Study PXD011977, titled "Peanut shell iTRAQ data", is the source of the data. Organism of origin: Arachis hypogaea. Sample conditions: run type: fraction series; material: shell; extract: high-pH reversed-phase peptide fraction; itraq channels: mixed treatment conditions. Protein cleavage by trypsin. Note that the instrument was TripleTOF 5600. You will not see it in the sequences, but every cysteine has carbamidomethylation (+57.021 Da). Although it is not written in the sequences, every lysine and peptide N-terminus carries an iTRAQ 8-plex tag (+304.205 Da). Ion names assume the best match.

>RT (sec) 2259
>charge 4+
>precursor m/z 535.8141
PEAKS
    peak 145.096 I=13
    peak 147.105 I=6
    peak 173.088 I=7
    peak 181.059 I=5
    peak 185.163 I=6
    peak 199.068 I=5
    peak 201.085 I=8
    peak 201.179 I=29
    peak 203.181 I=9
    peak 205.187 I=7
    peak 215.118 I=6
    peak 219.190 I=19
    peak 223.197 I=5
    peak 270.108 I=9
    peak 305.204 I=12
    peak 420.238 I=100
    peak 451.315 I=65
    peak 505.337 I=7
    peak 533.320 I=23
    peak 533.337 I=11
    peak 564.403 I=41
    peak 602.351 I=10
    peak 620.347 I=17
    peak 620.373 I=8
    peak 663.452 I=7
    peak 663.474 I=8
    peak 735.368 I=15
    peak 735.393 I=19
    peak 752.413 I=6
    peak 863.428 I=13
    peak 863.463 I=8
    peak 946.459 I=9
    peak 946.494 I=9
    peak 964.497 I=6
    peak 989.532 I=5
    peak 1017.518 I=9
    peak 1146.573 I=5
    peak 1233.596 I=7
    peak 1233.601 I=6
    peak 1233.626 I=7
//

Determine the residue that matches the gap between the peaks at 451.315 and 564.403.
Spacing 113.088 -> leucine or isoleucine (L/I), residue mass 113.084.

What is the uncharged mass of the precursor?
M = (m/z − 1.00728) × 4 = 2139.227 Da.

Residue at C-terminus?
The residue is lysine (K).

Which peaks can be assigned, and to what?
451.315 [y1 +K], 564.403 [y2 +L], 663.474 [y3 +V], 420.238 [b1 +D], 533.320 [b2 +I], 620.347 [b3 +S], 735.393 [b4 +D], 863.428 [b5 +Q], 964.497 [b6 +T], 602.351 [b3-H2O], 946.494 [b6-H2O], 1017.518 [b7-H2O], 1146.573 [b8-H2O], 1233.596 [b9-H2O], 505.337 [a2], 201.085 [int. AE]

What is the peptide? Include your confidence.
DISDQTAESLLVLK
Reliability: 99%
Alternatives: none

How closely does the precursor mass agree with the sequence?
Theoretical m/z = 535.8135, thus error = +1.2 ppm.